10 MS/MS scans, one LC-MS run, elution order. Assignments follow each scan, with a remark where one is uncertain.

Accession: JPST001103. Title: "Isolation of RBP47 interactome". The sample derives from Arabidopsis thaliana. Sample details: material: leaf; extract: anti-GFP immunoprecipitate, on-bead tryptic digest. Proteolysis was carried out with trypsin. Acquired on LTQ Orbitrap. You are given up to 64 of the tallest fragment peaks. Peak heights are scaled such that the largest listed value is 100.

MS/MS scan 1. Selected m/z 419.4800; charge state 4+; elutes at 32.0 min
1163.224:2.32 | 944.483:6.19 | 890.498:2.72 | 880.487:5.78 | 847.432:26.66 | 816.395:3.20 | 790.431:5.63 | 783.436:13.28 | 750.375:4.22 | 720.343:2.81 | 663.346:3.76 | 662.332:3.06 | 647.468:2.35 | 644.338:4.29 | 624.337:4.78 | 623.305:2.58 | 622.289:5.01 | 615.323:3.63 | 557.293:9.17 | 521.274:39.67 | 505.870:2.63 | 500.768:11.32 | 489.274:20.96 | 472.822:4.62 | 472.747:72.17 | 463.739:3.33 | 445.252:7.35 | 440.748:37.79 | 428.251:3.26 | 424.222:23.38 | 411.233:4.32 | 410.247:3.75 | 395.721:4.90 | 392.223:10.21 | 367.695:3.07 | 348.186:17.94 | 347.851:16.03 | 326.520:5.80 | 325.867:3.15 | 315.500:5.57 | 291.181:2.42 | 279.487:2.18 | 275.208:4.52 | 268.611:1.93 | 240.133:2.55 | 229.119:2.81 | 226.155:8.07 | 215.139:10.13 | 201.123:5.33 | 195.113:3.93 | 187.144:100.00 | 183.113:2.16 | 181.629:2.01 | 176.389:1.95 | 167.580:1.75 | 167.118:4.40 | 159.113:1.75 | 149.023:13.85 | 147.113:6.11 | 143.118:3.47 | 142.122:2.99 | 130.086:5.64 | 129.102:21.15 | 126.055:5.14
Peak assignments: 147.113 = y1 +K | 275.208 = y2 +K | 662.332 = y5 +EEE | 790.431 = y6 +K | 395.721 = y6^2 | 445.252 = y7^2 +V | 226.155 = b2 +KP | 428.251 = b4 +TT | 557.293 = b5 +E | 424.222 = b11^3 | 129.102 = y1-H2O | 130.086 = y1-NH3 | 500.768 = y8-H2O^2 | 615.323 = y10-NH3^2
Peptide: KPTTEVEVKEEEKK as its M+1 isotope
Conf.: 0.99
Calculated mass: 1672.8883 Da
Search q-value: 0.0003
Source protein: Dehydrin ERD14 (ERD14, P42763)
Organism: Arabidopsis thaliana
Measured neutral mass: 1673.891 Da (M+1 peak)

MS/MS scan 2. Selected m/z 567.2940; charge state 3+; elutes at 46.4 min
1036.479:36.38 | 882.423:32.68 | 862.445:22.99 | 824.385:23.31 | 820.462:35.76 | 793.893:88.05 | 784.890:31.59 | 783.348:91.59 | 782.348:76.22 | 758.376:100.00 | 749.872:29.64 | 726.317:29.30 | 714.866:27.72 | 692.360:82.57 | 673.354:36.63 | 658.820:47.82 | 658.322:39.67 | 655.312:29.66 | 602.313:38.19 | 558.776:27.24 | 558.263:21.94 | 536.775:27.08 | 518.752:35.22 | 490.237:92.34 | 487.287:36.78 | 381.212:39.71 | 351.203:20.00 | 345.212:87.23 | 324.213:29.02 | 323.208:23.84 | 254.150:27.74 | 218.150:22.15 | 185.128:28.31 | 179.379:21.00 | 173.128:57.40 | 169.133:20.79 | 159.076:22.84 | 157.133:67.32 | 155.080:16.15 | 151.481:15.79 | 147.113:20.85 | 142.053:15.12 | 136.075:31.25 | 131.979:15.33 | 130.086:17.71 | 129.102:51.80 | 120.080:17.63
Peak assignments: 147.113 = y1 +K | 218.150 = y2 +A | 381.212 = y3 +Y | 692.360 = y6 +PVD | 820.462 = y7 +K | 536.775 = y9^2 +N[+0.9840]H | 658.322 = y11^2 +EN | 714.866 = y12^2 +I | 758.376 = y13^2 +S | 793.893 = y14^2 +A | 185.128 = b2 +IA | 129.102 = y1-H2O | 130.086 = y1-NH3 | 749.872 = y13-NH3^2 | 784.890 = y14-H2O^2 | 254.150 = b3-H2O | 157.133 = a2 | 159.076 = int. AS | 136.075 = Y immonium | 658.820 = y11^2 13C
Peptide: IASIENN[+0.9840]HKPVDYAK
Conf.: 0.75
Runners-up: IASIEN[+0.9840]NHKPVDYAK, probability 0.20
The fragments leave the site open.
Measured neutral mass: 1698.860 Da

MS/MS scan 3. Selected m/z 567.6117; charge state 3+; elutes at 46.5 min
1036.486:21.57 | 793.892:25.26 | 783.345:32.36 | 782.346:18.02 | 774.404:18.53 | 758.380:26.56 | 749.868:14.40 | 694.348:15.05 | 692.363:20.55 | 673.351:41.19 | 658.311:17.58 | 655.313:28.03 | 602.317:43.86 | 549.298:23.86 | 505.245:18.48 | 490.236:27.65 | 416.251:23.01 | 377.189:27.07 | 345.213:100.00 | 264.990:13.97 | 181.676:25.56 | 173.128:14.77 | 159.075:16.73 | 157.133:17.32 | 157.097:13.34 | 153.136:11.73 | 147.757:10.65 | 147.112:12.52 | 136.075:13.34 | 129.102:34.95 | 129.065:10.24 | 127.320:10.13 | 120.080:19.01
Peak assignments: 147.112 = y1 +K | 345.213 = y3 +PT | 416.251 = y4 +A | 602.317 = y6 +DA | 673.351 = y7 +A | 774.404 = y8 +T | 655.313 = b5 | 129.102 = y1-H2O | 120.080 = F immonium | 136.075 = Y immonium
Peptide: FKDYTPSSTADAAPTK as its M+1 isotope
Conf.: 0.90
Calculated mass: 1698.8101 Da
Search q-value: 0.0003
Measured neutral mass: 1699.813 Da (M+1 peak)

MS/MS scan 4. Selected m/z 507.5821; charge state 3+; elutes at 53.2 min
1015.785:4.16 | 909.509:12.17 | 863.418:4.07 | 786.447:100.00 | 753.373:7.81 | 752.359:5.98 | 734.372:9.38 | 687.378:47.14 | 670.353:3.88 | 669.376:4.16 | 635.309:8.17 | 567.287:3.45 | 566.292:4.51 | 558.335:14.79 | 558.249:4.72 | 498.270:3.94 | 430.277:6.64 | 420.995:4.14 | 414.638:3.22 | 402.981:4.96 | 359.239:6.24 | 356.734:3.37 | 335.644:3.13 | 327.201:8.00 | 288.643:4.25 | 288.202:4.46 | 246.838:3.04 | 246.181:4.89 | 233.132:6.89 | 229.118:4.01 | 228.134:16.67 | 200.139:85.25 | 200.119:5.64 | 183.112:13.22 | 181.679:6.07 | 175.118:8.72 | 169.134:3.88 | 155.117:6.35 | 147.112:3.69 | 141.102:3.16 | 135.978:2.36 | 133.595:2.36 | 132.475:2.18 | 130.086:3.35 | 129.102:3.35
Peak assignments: 147.112 = y1 +K | 246.181 = y2 +V | 635.309 = y5 +EME | 734.372 = y6 +V | 863.418 = y7 +E | 558.249 = b5 | 129.102 = y1-H2O | 130.086 = y1-NH3
Peptide: EKGENVEVEMEVK as its M+1 isotope
Conf.: 0.90
Calculated mass: 1518.7236 Da
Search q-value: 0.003
Measured neutral mass: 1519.724 Da (M+1 peak)

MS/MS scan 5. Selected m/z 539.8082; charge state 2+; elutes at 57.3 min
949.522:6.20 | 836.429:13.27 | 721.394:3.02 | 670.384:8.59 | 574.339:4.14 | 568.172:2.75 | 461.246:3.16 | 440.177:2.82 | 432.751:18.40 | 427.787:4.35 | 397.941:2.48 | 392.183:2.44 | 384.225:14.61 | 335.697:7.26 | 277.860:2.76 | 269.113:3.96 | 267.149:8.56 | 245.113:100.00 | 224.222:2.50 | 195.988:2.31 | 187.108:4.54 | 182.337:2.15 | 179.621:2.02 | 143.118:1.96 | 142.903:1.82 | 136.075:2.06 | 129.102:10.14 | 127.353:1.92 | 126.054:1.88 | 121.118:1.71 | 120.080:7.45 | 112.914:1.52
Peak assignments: 461.246 = y5 | 574.339 = y6 +I | 721.394 = y7 +F | 836.429 = y8 +D | 949.522 = y9 +I | 120.080 = F immonium
Peptide: KIDFITAGGR as its M+1 isotope
Conf.: 0.90
Calculated mass: 1076.5978 Da
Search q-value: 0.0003
Measured neutral mass: 1077.602 Da (M+1 peak)

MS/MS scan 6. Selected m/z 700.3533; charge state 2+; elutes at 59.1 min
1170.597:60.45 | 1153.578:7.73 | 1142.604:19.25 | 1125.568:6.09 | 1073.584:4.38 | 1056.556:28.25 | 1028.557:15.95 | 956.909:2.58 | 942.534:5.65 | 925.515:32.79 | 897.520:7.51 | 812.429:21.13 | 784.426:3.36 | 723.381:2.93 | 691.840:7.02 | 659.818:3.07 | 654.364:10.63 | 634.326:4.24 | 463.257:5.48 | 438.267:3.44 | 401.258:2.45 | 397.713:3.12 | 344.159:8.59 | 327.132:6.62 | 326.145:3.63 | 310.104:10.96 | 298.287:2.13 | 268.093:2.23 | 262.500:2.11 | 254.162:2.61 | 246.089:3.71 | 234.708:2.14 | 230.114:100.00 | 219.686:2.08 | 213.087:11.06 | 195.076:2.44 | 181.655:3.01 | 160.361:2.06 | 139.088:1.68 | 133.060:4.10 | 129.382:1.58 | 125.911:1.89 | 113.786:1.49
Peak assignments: 133.060 = y1 +N | 230.114 = y2 +P | 344.159 = y3 +N | 254.162 = b2 +RP | 654.364 = b6 | 812.429 = b8 +SA | 925.515 = b9 +L | 463.257 = b9^2 | 1056.556 = b10 +M | 1170.597 = b11 +N | 634.326 = b12^2 +P | 213.087 = y2-NH3 | 326.145 = y3-H2O | 327.132 = y3-NH3 | 723.381 = b7-H2O | 397.713 = b8-H2O^2 | 1153.578 = b11-NH3 | 897.520 = a9 | 1028.557 = a10 | 1142.604 = a11 | 691.840 = parent-NH3^2
Peptide: RPITADSALMNPN
Conf.: 0.99
Calculated mass: 1398.6925 Da
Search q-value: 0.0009
Measured neutral mass: 1398.692 Da

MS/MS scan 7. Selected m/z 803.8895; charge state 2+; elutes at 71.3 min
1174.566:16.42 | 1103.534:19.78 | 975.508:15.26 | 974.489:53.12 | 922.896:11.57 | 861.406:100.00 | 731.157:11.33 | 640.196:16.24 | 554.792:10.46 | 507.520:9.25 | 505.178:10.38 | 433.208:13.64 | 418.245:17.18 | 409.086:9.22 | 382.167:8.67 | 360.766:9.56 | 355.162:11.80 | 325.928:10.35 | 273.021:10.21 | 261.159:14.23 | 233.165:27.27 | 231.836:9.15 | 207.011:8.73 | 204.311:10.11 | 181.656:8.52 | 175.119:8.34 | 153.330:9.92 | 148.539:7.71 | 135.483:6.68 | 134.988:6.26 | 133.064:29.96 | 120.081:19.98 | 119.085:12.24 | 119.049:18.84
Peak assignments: 175.119 = y1 +R | 418.245 = y4 +GVS | 861.406 = y9 | 974.489 = y10 +L | 1103.534 = y11 +E | 1174.566 = y12 +A | 261.159 = b2 +FL | 433.208 = b4 +GD | 233.165 = a2 | 120.081 = F immonium
Peptide: FLGDAELGPSSDGVSR
Conf.: 0.90
Calculated mass: 1605.7635 Da
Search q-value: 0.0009
Measured neutral mass: 1605.764 Da

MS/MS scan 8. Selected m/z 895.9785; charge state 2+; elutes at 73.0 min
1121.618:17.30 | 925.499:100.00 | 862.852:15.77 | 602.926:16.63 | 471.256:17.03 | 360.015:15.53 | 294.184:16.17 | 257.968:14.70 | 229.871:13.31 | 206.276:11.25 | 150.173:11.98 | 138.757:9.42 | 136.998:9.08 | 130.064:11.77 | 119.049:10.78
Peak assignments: 294.184 = y2 +FK | 471.256 = b6 | 925.499 = b10
Peptide: AAAAVSSNPRTVEEIFK as its M+1 isotope
Conf.: 0.30
Measured neutral mass: 1789.942 Da (M+1 peak)

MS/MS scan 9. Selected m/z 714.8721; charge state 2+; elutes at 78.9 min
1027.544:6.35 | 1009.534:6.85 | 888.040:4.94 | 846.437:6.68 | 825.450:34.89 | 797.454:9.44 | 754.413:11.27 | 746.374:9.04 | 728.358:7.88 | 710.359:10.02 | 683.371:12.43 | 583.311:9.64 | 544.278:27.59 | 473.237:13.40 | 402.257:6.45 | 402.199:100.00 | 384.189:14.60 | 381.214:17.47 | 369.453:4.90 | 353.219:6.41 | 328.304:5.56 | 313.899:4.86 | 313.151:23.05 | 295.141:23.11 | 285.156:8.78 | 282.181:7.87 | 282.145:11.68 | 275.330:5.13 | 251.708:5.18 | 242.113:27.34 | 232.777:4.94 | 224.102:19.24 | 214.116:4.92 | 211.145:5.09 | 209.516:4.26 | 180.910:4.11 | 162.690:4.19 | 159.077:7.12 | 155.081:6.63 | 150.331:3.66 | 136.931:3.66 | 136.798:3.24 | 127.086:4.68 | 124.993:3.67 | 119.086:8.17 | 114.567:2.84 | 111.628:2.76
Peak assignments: 402.199 = y5 | 473.237 = y6 +A | 683.371 = y8 +PL | 846.437 = y9 +Y | 583.311 = b6 | 746.374 = b7 +Y | 1027.544 = b10 +PLA | 384.189 = y5-H2O | 282.145 = b3-H2O | 728.358 = b7-H2O | 1009.534 = b10-H2O | 224.102 = int. PGS-H2O | 242.113 = int. PGS | 282.181 = int. PLA | 313.151 = int. APGS | 381.214 = int. PPSV | 544.278 = int. PPSVY
Peptide: TTPPSVYPLAPGSAA
Conf.: 0.90
Calculated mass: 1427.7296 Da
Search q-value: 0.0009
Measured neutral mass: 1427.730 Da

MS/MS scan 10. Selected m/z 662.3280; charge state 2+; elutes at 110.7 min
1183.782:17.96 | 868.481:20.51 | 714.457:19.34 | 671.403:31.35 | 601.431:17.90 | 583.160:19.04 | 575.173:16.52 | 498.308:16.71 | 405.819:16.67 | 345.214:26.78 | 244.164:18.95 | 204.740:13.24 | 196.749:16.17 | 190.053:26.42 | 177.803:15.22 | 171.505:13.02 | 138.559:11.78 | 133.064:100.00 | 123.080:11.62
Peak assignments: 244.164 = y2 +PK | 345.214 = y3 +T | 498.308 = b4
Peptide: LEVRSMDM[+15.9949]TPK as its M+1 isotope
Conf.: 0.30
Runners-up: LEVRSM[+15.9949]DMTPK as its M+1 isotope, probability 0.25
The fragments leave the site open.
Measured neutral mass: 1322.641 Da (M+1 peak)